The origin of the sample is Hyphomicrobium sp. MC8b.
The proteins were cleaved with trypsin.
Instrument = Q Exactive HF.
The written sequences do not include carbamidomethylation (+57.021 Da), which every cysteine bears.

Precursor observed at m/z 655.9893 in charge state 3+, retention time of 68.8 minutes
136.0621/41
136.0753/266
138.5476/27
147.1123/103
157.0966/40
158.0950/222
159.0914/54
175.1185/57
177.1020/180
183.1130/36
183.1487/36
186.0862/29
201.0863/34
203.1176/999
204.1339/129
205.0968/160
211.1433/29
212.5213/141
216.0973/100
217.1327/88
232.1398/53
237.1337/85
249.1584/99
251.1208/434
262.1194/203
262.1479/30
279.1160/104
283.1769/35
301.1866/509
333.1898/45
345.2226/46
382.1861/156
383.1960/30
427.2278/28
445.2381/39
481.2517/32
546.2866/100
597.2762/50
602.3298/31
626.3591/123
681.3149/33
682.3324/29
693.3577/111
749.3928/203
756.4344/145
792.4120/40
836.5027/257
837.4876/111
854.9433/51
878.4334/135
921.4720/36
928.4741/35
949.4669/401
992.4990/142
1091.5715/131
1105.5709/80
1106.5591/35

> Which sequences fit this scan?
{"FMSQPFHVAEVFTGSPGK": "99%"}

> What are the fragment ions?
301.1866 is y3, 251.1208 is a2, 382.1861 is internal PFH, 992.4990 is y10, 1091.5715 is y11, 204.1339 is y2, 693.3577 is y7, 279.1160 is b2, 147.1123 is y1, 546.2866 is y6, 445.2381 is y5, 921.4720 is y9, 283.1769 is y3-H2O, 481.2517 is internal PFHV, 427.2278 is y5-H2O
Likely interfering peptide: GFGVAEFQEIGR, 2+, precursor 655.33. Ions: 175.1185 is y1, 205.0968 is b2, 232.1398 is y2, 262.1194 is b3, 345.2226 is y3, 749.3928 is y6, 878.4334 is y7, 949.4669 is y8